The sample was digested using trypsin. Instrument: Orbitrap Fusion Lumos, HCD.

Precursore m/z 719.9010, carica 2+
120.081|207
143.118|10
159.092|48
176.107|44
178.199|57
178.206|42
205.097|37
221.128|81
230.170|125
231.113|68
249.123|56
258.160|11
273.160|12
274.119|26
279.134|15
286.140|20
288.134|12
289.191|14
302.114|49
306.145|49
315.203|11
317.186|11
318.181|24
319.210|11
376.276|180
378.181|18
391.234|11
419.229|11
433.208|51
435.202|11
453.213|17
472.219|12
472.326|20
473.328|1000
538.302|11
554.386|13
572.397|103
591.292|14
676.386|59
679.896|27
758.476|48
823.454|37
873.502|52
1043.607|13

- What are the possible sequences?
  FTFGLDWVPK[+229.1629], confident

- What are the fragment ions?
  376.276  y1+
473.328  y2+
572.397  y3+
758.476  y4+
873.502  y5+
1043.607  y7+
249.123  b2+
453.213  b4+
554.386  y3-H2O+
231.113  b2-H2O+
378.181  b3-H2O+
435.202  b4-H2O+
221.128  a2+
205.097  int FG
274.119  int DW-CO
286.140  int GLD
288.134  int TFG-H2O
302.114  int DW
306.145  int TFG
318.181  int FGL
419.229  int TFGL
433.208  int FGLD
472.219  int GLDW
120.081  imm F
159.092  imm W
230.170  cleaved tag

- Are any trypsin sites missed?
  Zero missed sites.